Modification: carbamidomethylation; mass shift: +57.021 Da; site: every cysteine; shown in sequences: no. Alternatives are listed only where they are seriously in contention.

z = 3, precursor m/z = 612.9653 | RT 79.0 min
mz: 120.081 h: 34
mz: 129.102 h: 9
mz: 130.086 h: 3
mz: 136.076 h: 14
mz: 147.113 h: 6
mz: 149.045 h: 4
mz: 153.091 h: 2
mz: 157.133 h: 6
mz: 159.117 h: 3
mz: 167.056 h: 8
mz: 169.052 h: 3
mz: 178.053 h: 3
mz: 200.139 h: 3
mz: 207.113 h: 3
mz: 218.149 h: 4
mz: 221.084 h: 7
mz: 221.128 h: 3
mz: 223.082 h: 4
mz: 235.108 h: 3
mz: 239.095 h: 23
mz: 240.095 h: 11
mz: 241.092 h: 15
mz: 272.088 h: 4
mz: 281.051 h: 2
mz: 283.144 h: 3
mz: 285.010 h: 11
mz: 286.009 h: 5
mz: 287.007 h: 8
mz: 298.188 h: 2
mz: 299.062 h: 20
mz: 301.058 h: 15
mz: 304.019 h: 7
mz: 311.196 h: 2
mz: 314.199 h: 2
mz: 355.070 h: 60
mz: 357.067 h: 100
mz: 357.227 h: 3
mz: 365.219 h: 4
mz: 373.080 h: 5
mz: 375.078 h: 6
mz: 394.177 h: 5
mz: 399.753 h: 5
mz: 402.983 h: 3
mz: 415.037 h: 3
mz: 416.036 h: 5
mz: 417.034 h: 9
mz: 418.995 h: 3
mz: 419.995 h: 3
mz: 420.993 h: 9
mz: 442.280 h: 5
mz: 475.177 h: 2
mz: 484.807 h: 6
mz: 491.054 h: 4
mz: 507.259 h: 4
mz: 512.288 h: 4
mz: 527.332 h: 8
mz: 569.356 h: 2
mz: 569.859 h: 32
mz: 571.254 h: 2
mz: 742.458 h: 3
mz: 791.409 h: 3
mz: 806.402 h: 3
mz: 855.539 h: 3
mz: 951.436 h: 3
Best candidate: ALYDTFSTFGNILSCK - probable
Chemical formula: C83H125N19O26S
Mass error: -1.3 ppm
Backbone bonds with an ion: 4 of 15
Precursor neutral mass: 1835.874 Da
Residues whose order the peaks leave open: A1-F9, G10-I12, S14-C15
Matched peaks: 120.08 is immonium F, 129.10 is y(1)-H2O, 130.09 is y(1)-NH3, 136.08 is immonium Y, 147.11 is y(1), 157.13 is a(2), 394.18 is y(3), 507.26 is y(4), 791.41 is y(7)

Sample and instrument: Material from Homo sapiens was analysed. Sample conditions: material: oocyte (single cell); time: metaphase II; treatment: in vitro maturation. Cleaved with trypsin. Precursors were fragmented using HCD; instrument: Q Exactive HF.